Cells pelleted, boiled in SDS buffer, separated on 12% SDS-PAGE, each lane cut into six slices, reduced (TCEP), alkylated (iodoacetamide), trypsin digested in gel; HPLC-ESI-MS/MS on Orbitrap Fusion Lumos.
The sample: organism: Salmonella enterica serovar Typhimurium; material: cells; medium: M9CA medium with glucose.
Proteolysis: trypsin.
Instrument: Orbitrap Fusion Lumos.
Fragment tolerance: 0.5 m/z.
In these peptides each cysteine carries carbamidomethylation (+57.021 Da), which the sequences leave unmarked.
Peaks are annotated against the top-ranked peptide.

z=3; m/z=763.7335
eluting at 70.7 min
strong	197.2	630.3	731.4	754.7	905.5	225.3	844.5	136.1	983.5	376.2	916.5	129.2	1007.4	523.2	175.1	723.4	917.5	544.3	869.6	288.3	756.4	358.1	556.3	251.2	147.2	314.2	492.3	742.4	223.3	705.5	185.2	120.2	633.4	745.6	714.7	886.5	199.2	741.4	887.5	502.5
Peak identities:
mz,ion
147.2,y1 +K
630.3,y6
731.4,y7 +T
844.5,y8 +L
1007.4,y9 +Y
225.3,b2 +[+26.0157]-VV
544.3,b4 +YR
756.4,b6 +PD
869.6,b7 +I
983.5,b8 +N
492.3,b8²⁺
556.3,b9²⁺ +Q
723.4,b12²⁺ +GNY
129.2,y1-H2O
197.2,a2
714.7,b12-H2O²⁺ or b12-NH3²⁺
136.1,imm Y
Putative peptide: [+26.0157]-VVYRPDINQGNYLTPTDVAK
Certainty: 75%
Other possibilities: nothing close